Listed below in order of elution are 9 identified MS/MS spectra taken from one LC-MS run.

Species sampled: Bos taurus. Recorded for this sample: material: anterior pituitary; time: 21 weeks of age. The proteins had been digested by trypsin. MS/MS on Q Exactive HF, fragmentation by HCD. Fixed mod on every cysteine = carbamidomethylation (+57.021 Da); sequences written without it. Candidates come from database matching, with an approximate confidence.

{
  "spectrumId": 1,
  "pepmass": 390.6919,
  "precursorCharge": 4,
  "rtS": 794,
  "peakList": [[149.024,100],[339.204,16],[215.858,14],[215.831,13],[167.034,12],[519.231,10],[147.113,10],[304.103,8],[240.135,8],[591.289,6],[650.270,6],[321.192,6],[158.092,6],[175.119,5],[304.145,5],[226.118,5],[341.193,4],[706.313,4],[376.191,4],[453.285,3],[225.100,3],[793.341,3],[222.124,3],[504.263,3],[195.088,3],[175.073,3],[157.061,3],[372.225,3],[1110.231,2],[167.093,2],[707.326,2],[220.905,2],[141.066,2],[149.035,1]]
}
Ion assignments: 147.113 = y1, 341.193 = y3, 504.263 = y4, 591.289 = y5, 706.313 = y6, 793.341 = y7, 707.326 = b13++, 240.135 = b2-H2O, 339.204 = b3-H2O, 453.285 = int. KVPQ
Candidates:
  EKVPQNASDSYGHK (fairly confident)
Stretches of unproven order: E1-A7, G12-H13

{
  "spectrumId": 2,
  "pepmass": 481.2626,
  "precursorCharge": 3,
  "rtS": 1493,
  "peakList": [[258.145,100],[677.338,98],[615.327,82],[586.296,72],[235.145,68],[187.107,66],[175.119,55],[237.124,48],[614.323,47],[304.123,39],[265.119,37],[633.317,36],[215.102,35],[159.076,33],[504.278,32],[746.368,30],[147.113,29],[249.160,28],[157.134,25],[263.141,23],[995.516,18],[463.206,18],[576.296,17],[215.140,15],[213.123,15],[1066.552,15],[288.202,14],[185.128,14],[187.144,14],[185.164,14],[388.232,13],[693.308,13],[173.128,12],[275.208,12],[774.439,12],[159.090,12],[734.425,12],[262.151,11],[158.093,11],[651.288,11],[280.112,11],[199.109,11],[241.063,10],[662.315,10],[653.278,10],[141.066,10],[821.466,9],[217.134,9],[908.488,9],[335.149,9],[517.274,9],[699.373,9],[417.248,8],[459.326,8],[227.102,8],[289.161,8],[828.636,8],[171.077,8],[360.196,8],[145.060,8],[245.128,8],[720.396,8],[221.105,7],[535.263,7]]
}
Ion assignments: 147.113 = y1, 275.208 = y2, 459.326 = y4, 734.425 = y7, 821.466 = y8, 908.488 = y9, 995.516 = y10, 1066.552 = y11, 263.141 = b2, 245.128 = b2-H2O, 235.145 = a2
Candidates:
  VYIASSSGSMAIKK (fairly confident)
Stretches of unproven order: V1-Y2, G8-M10, A11-I12

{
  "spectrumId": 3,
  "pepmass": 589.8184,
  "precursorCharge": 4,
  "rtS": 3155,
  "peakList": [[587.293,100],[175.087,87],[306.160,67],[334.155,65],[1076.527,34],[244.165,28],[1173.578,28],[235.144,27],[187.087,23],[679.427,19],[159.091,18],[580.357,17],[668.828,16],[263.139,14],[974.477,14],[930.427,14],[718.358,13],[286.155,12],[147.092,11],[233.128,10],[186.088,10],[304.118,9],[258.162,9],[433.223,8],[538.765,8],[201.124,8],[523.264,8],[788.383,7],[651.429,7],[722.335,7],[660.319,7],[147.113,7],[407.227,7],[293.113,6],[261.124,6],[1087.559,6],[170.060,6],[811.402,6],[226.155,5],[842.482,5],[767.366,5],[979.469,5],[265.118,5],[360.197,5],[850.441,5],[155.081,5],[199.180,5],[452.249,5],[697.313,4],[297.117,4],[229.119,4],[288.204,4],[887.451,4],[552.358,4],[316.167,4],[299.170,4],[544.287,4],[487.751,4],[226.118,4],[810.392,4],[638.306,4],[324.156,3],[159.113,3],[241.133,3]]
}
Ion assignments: 360.197 = y3, 523.264 = y4, 660.319 = y5, 788.383 = y6, 887.451 = y7, 974.477 = y8, 487.751 = y8++, 1087.559 = y9, 544.287 = y9++, 580.357 = b6, 679.427 = b7, 842.482 = b8, 286.155 = y2-NH3, 651.429 = a7
Candidates:
  GLRPGVVYEGQLISVQHYGQR (fairly confident)
Stretches of unproven order: G1-V6, E9-L12, G19-R21
Probable second peptide in the scan: FWVYPPEKGEEYPK [z=3] - 147.113 = y1, 244.165 = y2, 334.155 = b2, 407.227 = y3, 433.223 = b3, 722.335 = y6, 979.469 = y8, 1076.527 = y9, 1173.578 = y10

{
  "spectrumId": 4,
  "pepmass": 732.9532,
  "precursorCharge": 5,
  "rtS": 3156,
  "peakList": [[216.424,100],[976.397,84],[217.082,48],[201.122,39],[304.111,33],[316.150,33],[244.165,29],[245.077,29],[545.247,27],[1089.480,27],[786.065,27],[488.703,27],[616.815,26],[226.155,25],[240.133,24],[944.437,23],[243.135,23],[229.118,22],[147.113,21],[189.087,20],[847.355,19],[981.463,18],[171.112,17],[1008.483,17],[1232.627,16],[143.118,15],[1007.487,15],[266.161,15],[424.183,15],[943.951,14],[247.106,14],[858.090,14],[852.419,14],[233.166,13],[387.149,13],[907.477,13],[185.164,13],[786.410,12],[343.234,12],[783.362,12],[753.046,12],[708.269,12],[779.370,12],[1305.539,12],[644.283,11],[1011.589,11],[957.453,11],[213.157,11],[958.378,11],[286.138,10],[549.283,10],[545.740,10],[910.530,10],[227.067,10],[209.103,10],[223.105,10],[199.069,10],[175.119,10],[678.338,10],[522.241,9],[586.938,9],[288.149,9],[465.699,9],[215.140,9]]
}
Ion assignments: 147.113 = y1, 549.283 = y5, 678.338 = y6, 779.370 = y7, 1007.487 = y9, 1232.627 = y11, 616.815 = y11++, 943.951 = y17++, 753.046 = y20+++, 786.065 = y21+++, 858.090 = y23+++, 266.161 = b2, 847.355 = b7, 424.183 = b7++, 976.397 = b8, 488.703 = b8++, 1089.480 = b9, 545.247 = b9++, 1305.539 = b11, 958.378 = b8-H2O, 644.283 = b11-H2O++, 316.150 = int. SEV, 1008.483 = y9 isotope
Candidates:
  KHSSYEDELSEVLEKPNDQAEPKEVTEEVSSK (fairly confident)
Stretches of unproven order: K1-H2, S3-D7, S10-E11, L13-K15, P16-E21, P22-K23, E24-V25, E28-S31

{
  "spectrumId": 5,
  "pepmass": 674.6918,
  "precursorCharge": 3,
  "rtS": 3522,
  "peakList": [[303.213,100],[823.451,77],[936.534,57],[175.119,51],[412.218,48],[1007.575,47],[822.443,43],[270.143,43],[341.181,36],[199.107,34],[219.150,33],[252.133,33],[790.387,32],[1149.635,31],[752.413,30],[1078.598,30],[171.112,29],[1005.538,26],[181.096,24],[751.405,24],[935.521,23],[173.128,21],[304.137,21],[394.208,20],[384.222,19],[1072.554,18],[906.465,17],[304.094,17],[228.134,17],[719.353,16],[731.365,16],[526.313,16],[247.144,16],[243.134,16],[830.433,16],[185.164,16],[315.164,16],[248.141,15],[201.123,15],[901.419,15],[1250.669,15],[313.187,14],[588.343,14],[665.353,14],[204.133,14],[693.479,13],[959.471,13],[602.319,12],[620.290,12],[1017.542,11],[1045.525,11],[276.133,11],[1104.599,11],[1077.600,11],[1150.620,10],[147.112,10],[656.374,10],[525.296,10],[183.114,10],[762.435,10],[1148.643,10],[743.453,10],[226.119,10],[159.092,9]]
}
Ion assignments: 147.112 = y1, 204.133 = y2, 620.290 = y6, 719.353 = y7, 790.387 = y8, 171.112 = b2, 762.435 = b9, 906.465 = b11, 1005.538 = b12, 1104.599 = b13, 901.419 = y9-NH3
Candidates:
  GLAVGHGAVSGVVQAVDAETGK (fairly confident)
Stretches of unproven order: G1-L2, A3-V9, S10-G11, D17-T20

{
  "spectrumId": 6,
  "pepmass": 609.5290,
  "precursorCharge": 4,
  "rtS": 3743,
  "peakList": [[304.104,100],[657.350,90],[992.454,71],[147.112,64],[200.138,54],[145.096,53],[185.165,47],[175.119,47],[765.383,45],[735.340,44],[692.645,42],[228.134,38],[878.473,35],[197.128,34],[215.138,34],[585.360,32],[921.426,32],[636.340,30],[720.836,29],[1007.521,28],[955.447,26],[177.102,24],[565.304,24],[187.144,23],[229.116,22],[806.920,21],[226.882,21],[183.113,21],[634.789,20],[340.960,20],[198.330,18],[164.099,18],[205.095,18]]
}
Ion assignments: 175.119 = y1, 565.304 = y4, 636.340 = y5, 765.383 = y6, 878.473 = y7, 1007.521 = y8, 720.836 = y12++, 735.340 = b6, 145.096 = a2
Candidates:
  TADRQYMEGFNDELEAFKDR (fairly confident)
Stretches of unproven order: T1-Y6, M7-E8, G9-D12, F17-D19

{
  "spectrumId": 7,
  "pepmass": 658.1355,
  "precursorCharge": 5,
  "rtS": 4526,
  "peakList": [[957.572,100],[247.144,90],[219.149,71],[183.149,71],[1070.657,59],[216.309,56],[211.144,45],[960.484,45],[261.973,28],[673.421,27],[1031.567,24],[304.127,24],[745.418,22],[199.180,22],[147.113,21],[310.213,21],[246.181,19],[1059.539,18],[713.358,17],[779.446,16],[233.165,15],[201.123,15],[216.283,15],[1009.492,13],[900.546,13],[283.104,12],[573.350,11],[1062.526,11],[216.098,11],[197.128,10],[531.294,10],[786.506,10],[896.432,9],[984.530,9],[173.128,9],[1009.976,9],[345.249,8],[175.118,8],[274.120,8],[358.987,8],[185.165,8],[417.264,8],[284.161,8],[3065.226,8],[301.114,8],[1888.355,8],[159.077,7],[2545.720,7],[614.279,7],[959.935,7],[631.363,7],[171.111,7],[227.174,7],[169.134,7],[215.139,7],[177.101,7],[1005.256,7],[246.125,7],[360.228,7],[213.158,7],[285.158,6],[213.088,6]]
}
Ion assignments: 175.118 = y1, 614.279 = y5, 713.358 = y6, 1062.526 = y9, 959.935 = y16++, 1009.492 = y17++, 573.350 = b5, 960.484 = b9, 1059.539 = b10
Candidates:
  GRIFVGDSQVPIVFENTDLHSYVVMNHGR (fairly confident)
Stretches of unproven order: G1-V5, G6-Q9, P11-I12, F14-H20, S21-V23, M25-G28
Probable second peptide in the scan: VFIGNLNTLVVK [z=2] - 147.113 = y1, 246.181 = y2, 247.144 = b2, 345.249 = y3, 360.228 = b3, 531.294 = b5, 673.421 = y6, 786.506 = y7, 900.546 = y8, 957.572 = y9, 1070.657 = y10

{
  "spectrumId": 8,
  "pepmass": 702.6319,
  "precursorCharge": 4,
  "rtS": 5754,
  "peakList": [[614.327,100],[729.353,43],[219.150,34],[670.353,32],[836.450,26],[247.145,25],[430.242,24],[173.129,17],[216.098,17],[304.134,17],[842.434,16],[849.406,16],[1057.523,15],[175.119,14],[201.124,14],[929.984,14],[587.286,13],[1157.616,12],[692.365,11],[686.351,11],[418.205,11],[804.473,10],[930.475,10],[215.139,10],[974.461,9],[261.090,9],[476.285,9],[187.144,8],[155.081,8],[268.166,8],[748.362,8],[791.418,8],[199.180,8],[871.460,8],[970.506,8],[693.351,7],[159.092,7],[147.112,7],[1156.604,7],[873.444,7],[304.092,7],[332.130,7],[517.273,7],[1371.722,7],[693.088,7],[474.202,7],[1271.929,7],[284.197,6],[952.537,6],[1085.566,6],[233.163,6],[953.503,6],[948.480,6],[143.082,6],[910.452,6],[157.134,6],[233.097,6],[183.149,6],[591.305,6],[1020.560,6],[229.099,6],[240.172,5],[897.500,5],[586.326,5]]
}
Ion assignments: 175.119 = y1, 418.205 = y3, 517.273 = y4, 614.327 = y5, 729.353 = y6, 842.434 = y7, 1057.523 = y9, 143.082 = b2, 474.202 = b5, 587.286 = b6, 686.351 = b7, 268.166 = int. PGI, 284.197 = int. ALV, 332.130 = int. AME
Candidates:
  AAMEALVVEVTKQPGIISQLDPVNER (fairly confident)
Stretches of unproven order: M3-A5, V8-I17, S18-Q19, N24-E25

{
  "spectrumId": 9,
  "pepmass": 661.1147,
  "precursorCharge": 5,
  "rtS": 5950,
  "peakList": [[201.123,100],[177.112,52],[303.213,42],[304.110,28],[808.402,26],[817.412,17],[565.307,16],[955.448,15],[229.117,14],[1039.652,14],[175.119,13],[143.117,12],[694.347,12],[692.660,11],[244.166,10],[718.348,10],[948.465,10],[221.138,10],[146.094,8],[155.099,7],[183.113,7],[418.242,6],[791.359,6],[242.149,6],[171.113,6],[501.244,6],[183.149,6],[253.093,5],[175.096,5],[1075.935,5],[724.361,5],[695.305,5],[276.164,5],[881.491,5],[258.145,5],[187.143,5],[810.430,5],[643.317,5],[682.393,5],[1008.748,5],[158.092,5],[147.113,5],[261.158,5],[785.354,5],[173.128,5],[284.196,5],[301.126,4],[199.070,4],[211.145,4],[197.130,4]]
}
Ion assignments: 175.119 = y1, 303.213 = y2, 418.242 = y3, 565.307 = y4, 694.347 = y5, 808.402 = y6, 955.448 = y7, 695.305 = y11++, 785.354 = y19+++, 229.117 = b2, 718.348 = b6, 817.412 = b7, 948.465 = b8, 158.092 = y1-NH3, 791.359 = y6-NH3, 201.123 = a2, 143.117 = int. AV-CO, 171.113 = int. AV, 253.093 = int. HD, 261.158 = int. LF, 301.126 = int. HY, 304.110 = int. SSE, 501.244 = int. SHYI
Candidates:
  DLFDRAVMVSHYIHDLSSEMFNEFDKR (fairly confident)
Stretches of unproven order: D1-L2, F3-A6, V9-L16, S17-M20